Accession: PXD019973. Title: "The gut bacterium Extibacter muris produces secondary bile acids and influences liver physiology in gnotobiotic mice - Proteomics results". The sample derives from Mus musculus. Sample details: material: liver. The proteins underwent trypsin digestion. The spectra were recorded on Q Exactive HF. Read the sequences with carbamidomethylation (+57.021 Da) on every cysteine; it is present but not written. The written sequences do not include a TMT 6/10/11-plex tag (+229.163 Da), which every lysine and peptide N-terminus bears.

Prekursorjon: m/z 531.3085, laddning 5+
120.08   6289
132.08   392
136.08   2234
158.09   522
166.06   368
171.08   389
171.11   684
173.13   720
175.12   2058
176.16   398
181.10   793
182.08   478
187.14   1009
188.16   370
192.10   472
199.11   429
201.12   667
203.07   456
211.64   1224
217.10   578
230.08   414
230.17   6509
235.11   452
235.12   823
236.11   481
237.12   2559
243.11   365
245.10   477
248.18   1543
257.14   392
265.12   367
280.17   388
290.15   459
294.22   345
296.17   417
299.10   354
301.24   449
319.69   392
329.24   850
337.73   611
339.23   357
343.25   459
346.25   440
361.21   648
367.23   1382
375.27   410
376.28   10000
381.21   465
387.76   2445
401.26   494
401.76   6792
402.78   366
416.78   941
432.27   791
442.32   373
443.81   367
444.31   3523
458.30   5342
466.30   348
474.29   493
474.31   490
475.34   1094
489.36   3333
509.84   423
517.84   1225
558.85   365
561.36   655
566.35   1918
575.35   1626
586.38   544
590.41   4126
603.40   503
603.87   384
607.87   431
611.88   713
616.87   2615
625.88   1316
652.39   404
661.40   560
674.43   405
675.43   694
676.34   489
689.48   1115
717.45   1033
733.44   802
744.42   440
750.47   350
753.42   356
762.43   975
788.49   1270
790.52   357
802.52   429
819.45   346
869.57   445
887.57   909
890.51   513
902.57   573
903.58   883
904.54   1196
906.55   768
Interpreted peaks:
y1 376.28
b3++ 401.76
tag ion 230.17
F immonium 120.08
b4++ 458.30
y3 590.41
y2 489.36
b7-H2O++ 616.87
b6-H2O++ 566.35
b6++ 575.35
b7++ 625.88
y4 689.48
b10++ 762.43
y6 887.57
int. PT-H2O 181.10
int. TV-CO 173.13
int. PT-CO 171.11
int. TV 201.12
b2++ 337.73
int. FS-H2O 217.10
b8++ 661.40
int. SD 203.07
int. FS 235.11
y6-H2O 869.57
int. PT 199.11
b3 802.52
int. DN 230.08
b8-H2O++ 652.39
int. NQ 243.11
y5 790.52
b10-H2O++ 753.42
b11++ 819.45
b1++ 294.22
Putative peptide: KSQIFSTASDNQPTVTIK
Posterior probability: 99%
Molecular formula: C109[13C]12H201N26[15N]3O36; Calculated mass: 2651.5103 Da; Backbone bonds with an ion: 15 of 17; Organism: Mus musculus; Precursor neutral mass: 2651.506 Da; Order not fixed by the main ion series: F5-S6, S9-D10